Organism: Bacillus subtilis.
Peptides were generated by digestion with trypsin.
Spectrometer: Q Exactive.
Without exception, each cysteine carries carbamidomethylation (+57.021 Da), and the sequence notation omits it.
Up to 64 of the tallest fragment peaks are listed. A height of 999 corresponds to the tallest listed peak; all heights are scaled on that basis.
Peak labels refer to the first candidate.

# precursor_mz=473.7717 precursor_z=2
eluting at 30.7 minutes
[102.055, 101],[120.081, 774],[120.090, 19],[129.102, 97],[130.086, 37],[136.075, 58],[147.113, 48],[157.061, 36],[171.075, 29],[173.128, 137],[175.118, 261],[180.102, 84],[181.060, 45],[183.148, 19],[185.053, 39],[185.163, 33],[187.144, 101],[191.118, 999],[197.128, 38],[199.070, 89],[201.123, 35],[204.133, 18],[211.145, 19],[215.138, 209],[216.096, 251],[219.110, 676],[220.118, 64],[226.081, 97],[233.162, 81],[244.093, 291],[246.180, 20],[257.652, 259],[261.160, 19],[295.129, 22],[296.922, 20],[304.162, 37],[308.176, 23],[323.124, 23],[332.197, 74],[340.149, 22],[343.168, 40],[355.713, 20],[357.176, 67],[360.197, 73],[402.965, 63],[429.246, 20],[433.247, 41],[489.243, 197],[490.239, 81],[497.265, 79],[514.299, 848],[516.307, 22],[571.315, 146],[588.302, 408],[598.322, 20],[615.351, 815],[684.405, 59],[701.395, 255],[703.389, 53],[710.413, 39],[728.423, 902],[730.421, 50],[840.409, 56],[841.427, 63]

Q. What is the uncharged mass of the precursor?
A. The expression (m/z − 1.00728) × 2 evaluates to 945.529 Da.

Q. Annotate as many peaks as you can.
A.
191.118  a2
728.423  y6
514.299  y4
615.351  y5
120.081  imm. F
219.110  b2
175.118  y1
257.652  y4++
215.138  int(IT)
187.144  int(IT-CO)
102.055  imm. E
497.265  y4-NH3
332.197  b3
433.247  b4
710.413  y6-H2O
197.128  int(IT-H2O)
304.162  y2
308.176  y5++
429.246  y7-H2O++
355.713  y6-H2O++
598.322  y5-NH3
261.160  int(FI)
183.148  int(PI-CO)
211.145  int(PI)

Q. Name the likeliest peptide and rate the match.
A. AFITPIER, 0.98